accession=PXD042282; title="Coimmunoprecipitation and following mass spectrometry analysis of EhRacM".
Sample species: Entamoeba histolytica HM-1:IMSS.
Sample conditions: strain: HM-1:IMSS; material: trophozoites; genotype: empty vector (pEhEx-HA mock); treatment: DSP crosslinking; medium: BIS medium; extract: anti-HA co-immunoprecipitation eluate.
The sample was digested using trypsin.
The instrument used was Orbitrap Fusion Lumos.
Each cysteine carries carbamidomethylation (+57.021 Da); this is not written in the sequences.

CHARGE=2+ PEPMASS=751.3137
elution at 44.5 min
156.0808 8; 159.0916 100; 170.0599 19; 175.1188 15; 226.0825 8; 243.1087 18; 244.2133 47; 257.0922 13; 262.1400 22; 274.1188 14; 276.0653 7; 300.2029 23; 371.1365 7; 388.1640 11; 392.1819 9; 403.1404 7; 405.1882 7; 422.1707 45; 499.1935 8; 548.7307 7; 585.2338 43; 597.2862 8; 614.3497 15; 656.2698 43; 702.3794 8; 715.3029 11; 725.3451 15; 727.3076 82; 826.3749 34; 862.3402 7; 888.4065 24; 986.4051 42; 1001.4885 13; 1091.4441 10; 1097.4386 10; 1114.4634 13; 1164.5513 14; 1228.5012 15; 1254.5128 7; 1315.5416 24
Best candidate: WSNQCVAAYCDK
Posterior probability: 99%
Alternatives: -
Mods: only the fixed ones | Monoisotopic mass: 1500.6126 Da | Precursor mass error: +0.2 ppm | Bonds covered: 10 of 11 | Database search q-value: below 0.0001 | Protein: Uncharacterized protein (EHI_120590, C4M8X0) | Location: 625-636 | Organism: Entamoeba histolytica
Annotated peaks:
  262.14 y2
  422.17 y3
  585.23 y4
  656.27 y5
  727.31 y6
  826.37 y7
  986.41 y8
  1114.46 y9
  1228.50 y10
  1315.54 y11
  274.12 b2
  388.16 b3
  1097.44 y9-NH3
  548.73 y9-H2O++
  371.14 b3-NH3
  499.19 b4-NH3
  243.11 internal-NQ
  276.07 internal-CD
  403.14 internal-NQC
  159.09 immonium W